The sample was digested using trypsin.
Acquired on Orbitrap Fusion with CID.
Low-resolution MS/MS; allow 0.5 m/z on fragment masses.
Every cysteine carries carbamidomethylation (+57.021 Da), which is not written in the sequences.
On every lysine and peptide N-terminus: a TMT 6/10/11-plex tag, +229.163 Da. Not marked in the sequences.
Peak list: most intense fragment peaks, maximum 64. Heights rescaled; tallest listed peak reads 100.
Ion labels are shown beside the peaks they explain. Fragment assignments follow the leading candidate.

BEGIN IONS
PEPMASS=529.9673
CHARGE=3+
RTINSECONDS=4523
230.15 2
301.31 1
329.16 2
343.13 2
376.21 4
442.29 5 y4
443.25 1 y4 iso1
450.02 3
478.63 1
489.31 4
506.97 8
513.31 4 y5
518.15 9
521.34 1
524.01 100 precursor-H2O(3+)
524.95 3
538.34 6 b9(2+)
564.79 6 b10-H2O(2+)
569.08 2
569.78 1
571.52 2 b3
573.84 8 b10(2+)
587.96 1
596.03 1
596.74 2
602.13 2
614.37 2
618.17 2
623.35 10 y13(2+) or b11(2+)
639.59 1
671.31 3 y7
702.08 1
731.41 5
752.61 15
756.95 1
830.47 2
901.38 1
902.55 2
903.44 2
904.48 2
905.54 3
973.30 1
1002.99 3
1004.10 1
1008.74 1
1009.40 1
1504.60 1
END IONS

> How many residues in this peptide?
The peptide is 14 residues long.

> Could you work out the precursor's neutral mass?
The value is 1586.880 Da, the product of (m/z − 1.00728) and 3.

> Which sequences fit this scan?
1) LDLTGTSGTAVPAR | firm, 99%

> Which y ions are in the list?
y4, y5 and y7.

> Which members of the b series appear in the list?
b3, b9 and b10.